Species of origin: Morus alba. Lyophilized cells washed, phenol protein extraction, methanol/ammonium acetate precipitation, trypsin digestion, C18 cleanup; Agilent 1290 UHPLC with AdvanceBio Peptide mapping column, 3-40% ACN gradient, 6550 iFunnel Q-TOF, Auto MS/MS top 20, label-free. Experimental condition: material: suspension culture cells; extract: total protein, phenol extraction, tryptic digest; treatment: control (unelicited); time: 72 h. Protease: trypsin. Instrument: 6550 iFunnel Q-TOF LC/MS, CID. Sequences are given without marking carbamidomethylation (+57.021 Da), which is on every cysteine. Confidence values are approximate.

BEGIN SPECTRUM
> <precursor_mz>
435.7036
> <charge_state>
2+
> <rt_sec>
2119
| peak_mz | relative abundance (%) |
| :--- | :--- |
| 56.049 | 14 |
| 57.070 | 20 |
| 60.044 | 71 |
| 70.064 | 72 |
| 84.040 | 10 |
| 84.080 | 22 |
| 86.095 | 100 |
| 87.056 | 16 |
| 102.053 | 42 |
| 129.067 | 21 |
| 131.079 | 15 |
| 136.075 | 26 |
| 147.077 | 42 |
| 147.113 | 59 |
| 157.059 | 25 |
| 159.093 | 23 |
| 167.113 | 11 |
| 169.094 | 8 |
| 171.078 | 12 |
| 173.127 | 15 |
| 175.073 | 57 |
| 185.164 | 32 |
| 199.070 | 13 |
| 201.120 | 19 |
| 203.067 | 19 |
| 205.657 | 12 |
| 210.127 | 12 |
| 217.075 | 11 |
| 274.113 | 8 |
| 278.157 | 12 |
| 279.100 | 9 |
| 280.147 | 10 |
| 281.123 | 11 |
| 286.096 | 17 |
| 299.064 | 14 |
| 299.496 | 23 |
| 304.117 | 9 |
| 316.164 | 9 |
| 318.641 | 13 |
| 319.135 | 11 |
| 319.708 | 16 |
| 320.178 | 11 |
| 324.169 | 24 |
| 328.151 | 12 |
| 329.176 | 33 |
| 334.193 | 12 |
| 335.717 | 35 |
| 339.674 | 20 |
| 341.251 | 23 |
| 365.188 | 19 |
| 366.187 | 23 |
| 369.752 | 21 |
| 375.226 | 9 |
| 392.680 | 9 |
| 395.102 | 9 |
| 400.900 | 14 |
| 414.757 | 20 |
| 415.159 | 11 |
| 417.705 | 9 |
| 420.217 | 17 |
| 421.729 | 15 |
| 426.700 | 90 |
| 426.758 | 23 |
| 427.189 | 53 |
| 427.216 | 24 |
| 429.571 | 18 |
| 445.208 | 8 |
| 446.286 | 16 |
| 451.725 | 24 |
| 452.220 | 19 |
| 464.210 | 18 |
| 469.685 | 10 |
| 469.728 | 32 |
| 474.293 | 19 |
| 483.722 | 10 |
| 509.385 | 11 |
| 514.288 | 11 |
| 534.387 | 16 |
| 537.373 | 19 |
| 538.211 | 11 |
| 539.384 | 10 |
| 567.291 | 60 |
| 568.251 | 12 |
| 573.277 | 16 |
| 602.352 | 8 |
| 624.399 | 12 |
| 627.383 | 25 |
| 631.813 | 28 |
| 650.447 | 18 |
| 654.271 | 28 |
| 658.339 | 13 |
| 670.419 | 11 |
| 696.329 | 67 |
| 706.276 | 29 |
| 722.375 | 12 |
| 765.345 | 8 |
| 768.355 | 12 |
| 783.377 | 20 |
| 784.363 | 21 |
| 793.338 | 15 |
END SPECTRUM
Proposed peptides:
* SSEFSWK: very likely, 95%
Chemical formula: C40H55N9O13; Share of listed intensity explained: 31%; Bond coverage: 6 of 6; Protein: 2,3-bisphosphoglycerate-independent phosphoglycerate mutase (L484_022764, W9SCE4); Measured neutral mass: 869.393 Da; Specificity: one end was not made by the enzyme
Peak identities:
y(1)	147.11
y(3)	420.22
y(4)	567.29
y(5)	696.33
y(6)	783.38
b(2)	175.07
b(3)	304.12
b(5)	538.21
y(2)-NH3	316.16
y(6)-H2O	765.35
b(2)-H2O	157.06
b(6)-H2O	706.28
a(1)	60.04
a(2)	147.08
precursor-H2O(2+)	426.70
precursor-NH3(2+)	427.19
imm. K-NH3	84.08
imm. W	159.09